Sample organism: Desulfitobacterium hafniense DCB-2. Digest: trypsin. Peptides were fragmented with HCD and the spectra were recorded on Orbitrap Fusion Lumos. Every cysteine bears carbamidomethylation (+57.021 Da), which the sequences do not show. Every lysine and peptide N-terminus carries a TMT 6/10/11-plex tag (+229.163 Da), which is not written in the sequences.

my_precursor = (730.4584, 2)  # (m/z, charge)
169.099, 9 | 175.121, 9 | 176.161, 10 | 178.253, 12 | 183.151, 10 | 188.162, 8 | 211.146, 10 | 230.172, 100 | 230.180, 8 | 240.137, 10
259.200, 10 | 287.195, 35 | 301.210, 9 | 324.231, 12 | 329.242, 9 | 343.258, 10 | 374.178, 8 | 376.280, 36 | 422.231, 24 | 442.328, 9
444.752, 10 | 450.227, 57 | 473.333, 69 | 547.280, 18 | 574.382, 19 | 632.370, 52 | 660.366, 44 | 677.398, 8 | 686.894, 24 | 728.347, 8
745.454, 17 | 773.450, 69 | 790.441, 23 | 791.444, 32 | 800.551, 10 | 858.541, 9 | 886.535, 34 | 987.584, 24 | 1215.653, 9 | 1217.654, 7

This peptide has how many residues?
Residues: 9.

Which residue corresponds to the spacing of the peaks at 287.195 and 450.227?
The residue mass of methionine (M) with dioxidation is 163.030, which matches the gap of 163.032.

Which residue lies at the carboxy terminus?
K = lysine.

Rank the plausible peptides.
GM[Dioxidation]PILLTPK
Confidence: high, 90%

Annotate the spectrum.
ion	m/z
internal PI-CO	183.151
internal PI	211.146
cleaved tag	230.172
a1	259.200
b1	287.195
internal PIL	324.231
internal M[Dioxidation]PI	374.178
y1	376.280
a2	422.231
b2	450.227
y2	473.333
b3	547.280
y3	574.382
a4	632.370
b4	660.366
a5	745.454
b5	773.450
y5	800.551
a6	858.541
b6	886.535
b7	987.584

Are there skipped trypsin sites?
The peptide contains none.